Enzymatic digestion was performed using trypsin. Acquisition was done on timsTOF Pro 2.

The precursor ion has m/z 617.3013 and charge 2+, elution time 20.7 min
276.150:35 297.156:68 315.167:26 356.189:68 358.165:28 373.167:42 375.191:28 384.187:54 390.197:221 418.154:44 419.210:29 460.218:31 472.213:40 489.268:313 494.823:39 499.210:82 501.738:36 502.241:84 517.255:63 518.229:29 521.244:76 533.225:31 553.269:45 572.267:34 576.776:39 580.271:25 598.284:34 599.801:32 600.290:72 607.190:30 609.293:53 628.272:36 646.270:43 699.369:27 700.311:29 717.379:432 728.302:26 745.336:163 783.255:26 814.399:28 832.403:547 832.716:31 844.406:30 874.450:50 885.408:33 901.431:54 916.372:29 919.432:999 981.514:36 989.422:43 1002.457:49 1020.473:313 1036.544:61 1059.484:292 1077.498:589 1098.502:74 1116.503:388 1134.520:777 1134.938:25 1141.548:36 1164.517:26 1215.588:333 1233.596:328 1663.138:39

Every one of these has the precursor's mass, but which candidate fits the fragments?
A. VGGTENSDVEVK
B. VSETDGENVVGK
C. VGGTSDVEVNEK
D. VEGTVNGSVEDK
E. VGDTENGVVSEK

Option: C; peptide: VGGTSDVEVNEK.

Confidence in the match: firm
Labelled peaks:
| m/z | ion |
|---|---|
| 919.432 | y(8) |
| 1134.520 | y(11) |
| 1077.498 | y(10) |
| 832.403 | y(7) |
| 717.379 | y(6) |
| 1116.503 | y(11)-H2O |
| 1233.596 | prec |
| 1020.473 | y(9) |
| 489.268 | y(4) |
| 1059.484 | y(10)-H2O |
| 390.197 | y(3) |
| 745.336 | b(8) |
| 502.241 | y(9)-NH3++ |
| 499.210 | b(6)-H2O |
| 600.290 | y(5)-H2O |
| 297.156 | b(4)-H2O |
| 901.431 | y(8)-H2O |
| 384.187 | b(5)-H2O |
| 1002.457 | y(9)-H2O |
| 373.167 | y(3)-NH3 |
| 501.738 | y(9)-H2O++ |
| 276.150 | y(2) |
| 598.284 | b(7)-H2O |
| 460.218 | y(8)++ |
| 844.406 | b(9) |
| 814.399 | y(7)-H2O |
| 699.369 | y(6)-H2O |
| 315.167 | b(4) |